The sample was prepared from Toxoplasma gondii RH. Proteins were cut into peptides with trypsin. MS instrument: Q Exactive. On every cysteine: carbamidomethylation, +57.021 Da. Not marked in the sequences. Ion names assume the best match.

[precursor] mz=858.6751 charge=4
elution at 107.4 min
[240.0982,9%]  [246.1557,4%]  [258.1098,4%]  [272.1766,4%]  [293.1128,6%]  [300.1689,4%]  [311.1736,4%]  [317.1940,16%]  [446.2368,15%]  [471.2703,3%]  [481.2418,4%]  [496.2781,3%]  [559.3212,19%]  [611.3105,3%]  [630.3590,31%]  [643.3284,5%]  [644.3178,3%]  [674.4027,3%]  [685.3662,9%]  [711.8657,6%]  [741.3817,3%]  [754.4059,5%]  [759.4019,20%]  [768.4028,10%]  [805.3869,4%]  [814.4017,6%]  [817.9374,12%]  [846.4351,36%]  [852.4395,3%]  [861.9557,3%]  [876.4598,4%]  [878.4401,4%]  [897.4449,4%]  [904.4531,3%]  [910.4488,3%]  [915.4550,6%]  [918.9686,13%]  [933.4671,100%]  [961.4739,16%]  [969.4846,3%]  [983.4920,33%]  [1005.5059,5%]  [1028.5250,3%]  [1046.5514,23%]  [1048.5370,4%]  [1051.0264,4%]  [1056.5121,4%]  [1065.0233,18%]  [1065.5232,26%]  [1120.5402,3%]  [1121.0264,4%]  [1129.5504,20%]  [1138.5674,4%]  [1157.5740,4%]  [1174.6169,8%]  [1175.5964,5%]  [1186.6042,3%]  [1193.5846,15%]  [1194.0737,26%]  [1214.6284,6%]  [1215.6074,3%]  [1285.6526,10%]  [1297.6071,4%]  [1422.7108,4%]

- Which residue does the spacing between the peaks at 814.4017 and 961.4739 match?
  The gap is 147.0722, which matches phenylalanine (F), residue mass 147.0684.

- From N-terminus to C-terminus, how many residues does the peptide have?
  31 residues in total.

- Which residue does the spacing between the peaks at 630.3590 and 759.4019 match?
  The observed gap, 129.0429, agrees with the residue mass of glutamate (E), 129.0426.

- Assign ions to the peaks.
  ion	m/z
y2	246.1557
y3	317.1940
y4	446.2368
y5	559.3212
y6	630.3590
y7	759.4019
y8	846.4351
y9	933.4671
y10	1046.5514
y11	1174.6169
b4	471.2703
b6	685.3662
b7	814.4017
b8	961.4739
b8^2	481.2418
b11	1214.6284
b12	1285.6526
b12^2	643.3284
b13	1422.7108
b13^2	711.8657
b14^2	768.4028
b15^2	817.9374
b17^2	918.9686
b18^2	983.4920
b19^2	1065.0233
b20^2	1129.5504
b21^2	1193.5846
y3-17	300.1689
y7-18	741.3817
y9-18	915.4550
y11-17	1157.5740
b16-18^2	852.4395
b17-17^2	910.4488
b19-17^2	1056.5121
b20-18^2	1120.5402
b20-17^2	1121.0264
internal EQ-18	240.0982
internal EQ	258.1098
internal EY	293.1128
b19^2 13C	1065.5232

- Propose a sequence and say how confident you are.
  * KRADVDEFPGVAHLVSDEYEQISSEALEAAR (0.99)

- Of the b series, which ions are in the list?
  b4, b6, b7, b8, b11, b12, b13, b14, b15, b17, b18, b19, b20 and b21.

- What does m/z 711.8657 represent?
  Peak at m/z 711.8657, assigned b13^2: the first 13 residues (KRADVDEFPGVAH), charge 2+.

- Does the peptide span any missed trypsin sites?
  2, located after K1 and R2.

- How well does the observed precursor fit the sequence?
  The expected m/z is 858.6733, making the error +2.1 ppm.